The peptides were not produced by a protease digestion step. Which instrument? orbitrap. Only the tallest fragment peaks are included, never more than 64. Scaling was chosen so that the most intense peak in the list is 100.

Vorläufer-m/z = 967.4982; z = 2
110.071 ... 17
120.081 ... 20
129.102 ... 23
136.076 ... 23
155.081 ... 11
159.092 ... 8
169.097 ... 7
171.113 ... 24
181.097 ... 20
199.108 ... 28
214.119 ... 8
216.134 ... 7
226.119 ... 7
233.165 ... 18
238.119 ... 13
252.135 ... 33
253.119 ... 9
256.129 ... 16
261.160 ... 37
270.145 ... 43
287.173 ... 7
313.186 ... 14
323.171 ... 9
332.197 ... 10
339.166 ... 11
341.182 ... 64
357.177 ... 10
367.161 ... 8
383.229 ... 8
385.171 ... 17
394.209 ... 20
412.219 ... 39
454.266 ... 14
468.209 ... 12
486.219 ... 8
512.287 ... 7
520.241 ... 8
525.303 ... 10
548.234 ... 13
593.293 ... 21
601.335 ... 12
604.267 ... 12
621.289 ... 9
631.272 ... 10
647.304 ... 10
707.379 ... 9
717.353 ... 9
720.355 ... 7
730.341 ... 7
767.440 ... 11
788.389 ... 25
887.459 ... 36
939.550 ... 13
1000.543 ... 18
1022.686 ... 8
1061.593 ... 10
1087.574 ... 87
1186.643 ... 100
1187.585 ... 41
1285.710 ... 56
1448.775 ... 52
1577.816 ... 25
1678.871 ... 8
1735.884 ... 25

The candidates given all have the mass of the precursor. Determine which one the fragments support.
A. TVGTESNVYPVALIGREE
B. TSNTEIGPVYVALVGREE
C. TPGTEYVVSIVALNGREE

C, sequence TPGTEYVVSIVALNGREE.

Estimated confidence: near certain, 99%
Matched peaks: 604.267 y5; 717.353 y6 +L; 788.389 y7 +A; 887.459 y8 +V; 1000.543 y9 +I; 1087.574 y10 +S; 1186.643 y11 +V; 1285.710 y12 +V; 1448.775 y13 +Y; 1577.816 y14 +E; 1678.871 y15 +T; 1735.884 y16 +G; 199.108 b2 +TP; 256.129 b3 +G; 357.177 b4 +T; 486.219 b5 +E; 181.097 b2-H2O; 238.119 b3-H2O; 339.166 b4-H2O; 468.209 b5-H2O; 631.272 b6-H2O; 730.341 b7-H2O; 171.113 a2; 155.081 int(PG); 385.171 int(PGTE); 548.234 int(PGTEY); 647.304 int(PGTEYV); 136.076 Y immonium